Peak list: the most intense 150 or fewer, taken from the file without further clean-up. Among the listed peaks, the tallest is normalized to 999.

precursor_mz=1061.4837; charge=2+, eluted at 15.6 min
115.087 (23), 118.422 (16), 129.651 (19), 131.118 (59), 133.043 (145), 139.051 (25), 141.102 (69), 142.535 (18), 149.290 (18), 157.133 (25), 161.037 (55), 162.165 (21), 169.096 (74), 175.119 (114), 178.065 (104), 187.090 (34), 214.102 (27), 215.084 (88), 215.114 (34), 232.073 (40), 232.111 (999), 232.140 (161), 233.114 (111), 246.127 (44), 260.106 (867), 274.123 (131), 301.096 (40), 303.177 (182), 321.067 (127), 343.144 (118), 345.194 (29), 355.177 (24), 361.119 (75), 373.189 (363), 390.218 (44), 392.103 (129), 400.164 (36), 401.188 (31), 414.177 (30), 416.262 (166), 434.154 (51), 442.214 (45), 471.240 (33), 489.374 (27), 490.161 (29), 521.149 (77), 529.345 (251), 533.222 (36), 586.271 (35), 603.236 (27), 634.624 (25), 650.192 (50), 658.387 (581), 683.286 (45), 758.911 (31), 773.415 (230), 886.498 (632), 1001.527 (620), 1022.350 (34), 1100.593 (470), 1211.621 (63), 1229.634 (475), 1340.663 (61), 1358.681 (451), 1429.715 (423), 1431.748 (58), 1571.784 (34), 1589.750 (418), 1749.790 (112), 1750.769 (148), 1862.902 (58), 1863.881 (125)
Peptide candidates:
  C(cam)VLC(cam)C(cam)AEEVDLDELLAGR | near certain, 99%
Modified residues: carbamidomethylation on C1, carbamidomethylation on C4 and carbamidomethylation on C5 | Molecular formula: C86H144N24O32S3 | Mass error: -0.6 ppm | Share of listed intensity explained: 83% | Cleavages seen: 16 of 17 | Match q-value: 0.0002 | Precursor neutral mass: 2120.953 Da
Interpreted peaks:
a1+ 133.043
y1+ 175.119
y2-NH3+ 215.114
int. C(cam)A 232.073
a2+ 232.111
y2+ 232.140
a2+ isotope 233.114
int. LC(cam)-CO 246.127
b2+ 260.106
int. LC(cam) 274.123
y3+ 303.177
int. C(cam)C(cam) 321.067
a3+ 345.194
b3-H2O+ 355.177
int. C(cam)AE 361.119
b3+ 373.189
int. C(cam)C(cam)A 392.103
y4+ 416.262
int. LC(cam)C(cam) 434.154
int. C(cam)AEE 490.161
int. C(cam)C(cam)AE 521.149
y5+ 529.345
b4+ 533.222
y6+ 658.387
y7+ 773.415
y8+ 886.498
y9+ 1001.527
y10+ 1100.593
y11-H2O+ 1211.621
y11+ 1229.634
y12-H2O+ 1340.663
y12+ 1358.681
y13+ 1429.715
y14+ 1589.750
y15+ 1749.790

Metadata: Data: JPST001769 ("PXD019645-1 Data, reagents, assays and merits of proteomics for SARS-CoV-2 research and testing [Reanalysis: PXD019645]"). The protease here was trypsin. The spectra were recorded on Orbitrap Fusion Lumos.